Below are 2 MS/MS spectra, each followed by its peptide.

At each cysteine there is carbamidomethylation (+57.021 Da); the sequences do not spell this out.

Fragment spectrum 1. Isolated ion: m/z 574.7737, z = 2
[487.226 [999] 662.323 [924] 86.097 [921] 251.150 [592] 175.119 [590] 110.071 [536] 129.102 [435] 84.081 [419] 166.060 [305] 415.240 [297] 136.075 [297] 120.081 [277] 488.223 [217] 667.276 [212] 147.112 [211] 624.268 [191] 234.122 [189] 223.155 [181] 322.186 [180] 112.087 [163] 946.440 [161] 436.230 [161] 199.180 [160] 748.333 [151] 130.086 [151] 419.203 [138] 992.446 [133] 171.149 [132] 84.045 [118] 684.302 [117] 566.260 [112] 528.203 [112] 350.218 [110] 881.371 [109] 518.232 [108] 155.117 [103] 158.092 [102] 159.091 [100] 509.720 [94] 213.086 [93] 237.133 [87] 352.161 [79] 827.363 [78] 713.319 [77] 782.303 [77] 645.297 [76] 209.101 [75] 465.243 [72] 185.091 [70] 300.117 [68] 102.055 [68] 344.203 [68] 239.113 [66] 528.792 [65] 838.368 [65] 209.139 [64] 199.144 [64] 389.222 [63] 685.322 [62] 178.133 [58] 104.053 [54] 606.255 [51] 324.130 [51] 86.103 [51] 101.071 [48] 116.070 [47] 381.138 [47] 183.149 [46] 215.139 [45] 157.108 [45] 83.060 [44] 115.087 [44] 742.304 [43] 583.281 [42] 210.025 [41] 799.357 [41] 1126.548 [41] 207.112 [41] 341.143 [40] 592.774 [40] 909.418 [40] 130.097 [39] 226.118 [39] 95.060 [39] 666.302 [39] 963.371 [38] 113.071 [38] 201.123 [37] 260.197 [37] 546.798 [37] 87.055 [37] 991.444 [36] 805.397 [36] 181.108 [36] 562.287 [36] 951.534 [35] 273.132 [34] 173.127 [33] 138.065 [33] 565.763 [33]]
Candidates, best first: {"LHVDPENFR with a sodium ion in place of a proton (+21.982 Da); the site is not settled": "highly likely, 90%"}
Protein match: Hemoglobin fetal subunit beta (P02081) | Neutral mass: 1147.533 Da
Fragment matches:
* 84.05 = imm(E-H2O)
* 86.10 = imm(L/I)
* 87.06 = imm(N)
* 102.06 = imm(E)
* 110.07 = imm(H)
* 112.09 = imm(R-NH3)
* 120.08 = imm(F)
* 157.11 = y1-H2O
* 158.09 = y1-NH3
* 175.12 = y1
* 209.14 = internal HV-CO
* 223.16 = a2
* 237.13 = internal HV
* 251.15 = b2
* 322.19 = y2
* 341.14 = internal PEN
* 350.22 = b3
* 419.20 = y3-NH3
* 436.23 = y3
* 487.23 = b4
* 509.72 = y8-NH3++
* 518.23 = y8++
* 566.26 = prec-NH3++
* 645.30 = y5-NH3
* 662.32 = y5
* 685.32 = a6
* 713.32 = b6
* 782.30 = y6-NH3
* 827.36 = b7
* 881.37 = y7-NH3

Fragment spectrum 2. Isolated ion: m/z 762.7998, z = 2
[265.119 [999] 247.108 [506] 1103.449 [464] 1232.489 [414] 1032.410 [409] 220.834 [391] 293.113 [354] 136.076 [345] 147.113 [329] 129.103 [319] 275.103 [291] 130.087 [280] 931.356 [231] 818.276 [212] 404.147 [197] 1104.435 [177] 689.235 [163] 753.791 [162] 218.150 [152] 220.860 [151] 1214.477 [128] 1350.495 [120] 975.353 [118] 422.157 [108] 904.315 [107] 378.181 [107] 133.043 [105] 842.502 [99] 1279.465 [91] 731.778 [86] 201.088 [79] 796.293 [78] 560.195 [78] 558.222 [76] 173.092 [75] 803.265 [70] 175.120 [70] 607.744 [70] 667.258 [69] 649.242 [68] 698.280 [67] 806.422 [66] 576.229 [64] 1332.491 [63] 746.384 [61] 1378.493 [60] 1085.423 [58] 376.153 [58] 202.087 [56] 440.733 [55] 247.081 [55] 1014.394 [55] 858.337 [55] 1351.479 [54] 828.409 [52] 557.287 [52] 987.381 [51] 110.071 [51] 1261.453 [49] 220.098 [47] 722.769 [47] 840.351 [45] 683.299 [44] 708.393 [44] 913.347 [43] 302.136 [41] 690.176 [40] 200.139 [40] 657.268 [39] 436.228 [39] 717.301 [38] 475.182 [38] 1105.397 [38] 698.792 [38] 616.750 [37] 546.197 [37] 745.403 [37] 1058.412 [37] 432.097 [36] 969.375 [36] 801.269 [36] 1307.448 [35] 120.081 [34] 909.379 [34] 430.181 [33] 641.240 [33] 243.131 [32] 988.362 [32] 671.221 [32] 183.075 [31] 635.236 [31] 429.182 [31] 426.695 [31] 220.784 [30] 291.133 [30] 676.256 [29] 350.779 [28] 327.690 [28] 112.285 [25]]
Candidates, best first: {"EYEATLEECCAK with a sodium ion in place of a proton (+21.982 Da); the site is not settled": "highly likely, 90%"}
Protein match: Albumin (ALB, P02769) | Neutral mass: 1523.585 Da
Fragment matches:
* 129.10 = y1-H2O
* 130.09 = y1-NH3
* 133.04 = imm(C(cam))
* 136.08 = imm(Y)
* 147.11 = y1
* 173.09 = internal AT
* 183.08 = internal EA-H2O
* 200.14 = y2-H2O
* 201.09 = internal EA
* 218.15 = y2
* 265.12 = a2
* 275.10 = b2-H2O
* 293.11 = b2
* 302.14 = internal EAT
* 378.18 = y3
* 404.15 = b3-H2O
* 422.16 = b3
* 475.18 = b4-H2O
* 576.23 = b5-H2O
* 607.74 = y10-H2O++
* 616.75 = y10++
* 649.24 = y5-H2O
* 667.26 = y5
* 698.28 = y11++
* 753.79 = prec-H2O++
* 818.28 = y6
* 913.35 = y7-H2O
* 931.36 = y7
* 969.38 = b8-H2O
* 987.38 = b8
* 1014.39 = y8-H2O
* 1032.41 = y8
* 1085.42 = y9-H2O
* 1103.45 = y9
* 1214.48 = y10-H2O
* 1232.49 = y10
* 1279.47 = a10
* 1307.45 = b10
* 1350.50 = a11
* 1378.49 = b11

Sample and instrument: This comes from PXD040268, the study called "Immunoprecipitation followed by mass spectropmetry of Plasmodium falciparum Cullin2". The origin of the sample is Plasmodium falciparum 3D7. Recorded for this sample: material: asexual blood-stage parasites (saponin-isolated); genotype: PfCullin-2-cDDHA knock-in (HA-tagged); treatment: bait PfCullin-2-HA; extract: anti-HA immunoprecipitate. The peptides result from digestion with trypsin. Spectra from Q Exactive HF, fragmentation method HCD.